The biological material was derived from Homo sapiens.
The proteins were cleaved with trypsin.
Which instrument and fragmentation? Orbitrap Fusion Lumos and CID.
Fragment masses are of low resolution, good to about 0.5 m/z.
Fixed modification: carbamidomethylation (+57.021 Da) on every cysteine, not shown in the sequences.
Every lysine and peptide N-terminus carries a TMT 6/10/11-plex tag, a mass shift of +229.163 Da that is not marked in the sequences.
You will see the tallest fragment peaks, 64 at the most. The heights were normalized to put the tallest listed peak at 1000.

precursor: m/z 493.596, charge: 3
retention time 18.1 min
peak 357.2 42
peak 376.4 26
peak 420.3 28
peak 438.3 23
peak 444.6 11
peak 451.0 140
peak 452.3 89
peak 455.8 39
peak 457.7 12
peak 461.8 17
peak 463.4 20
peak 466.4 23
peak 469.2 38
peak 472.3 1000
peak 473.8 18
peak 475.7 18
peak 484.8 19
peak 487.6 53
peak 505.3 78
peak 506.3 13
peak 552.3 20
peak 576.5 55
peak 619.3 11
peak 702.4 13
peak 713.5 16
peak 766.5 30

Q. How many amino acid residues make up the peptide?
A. The peptide is 8 residues long.

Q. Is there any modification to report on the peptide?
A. Yes, record oxidation on M1 and oxidation on M4.

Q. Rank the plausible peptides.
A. M[Oxidation]ELM[Oxidation]HAEK
Certainty: 99%

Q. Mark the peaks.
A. {"y4^2": 357.2, "y1": 376.4, "b5^2": 452.3, "y2": 505.3, "y3": 576.5, "y4": 713.5, "b4": 766.5}

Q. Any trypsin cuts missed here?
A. There are none.

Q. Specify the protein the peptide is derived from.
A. U3 small nucleolar RNA-associated protein 6 homolog (UTP6, Q9NYH9), residues 185 to 192.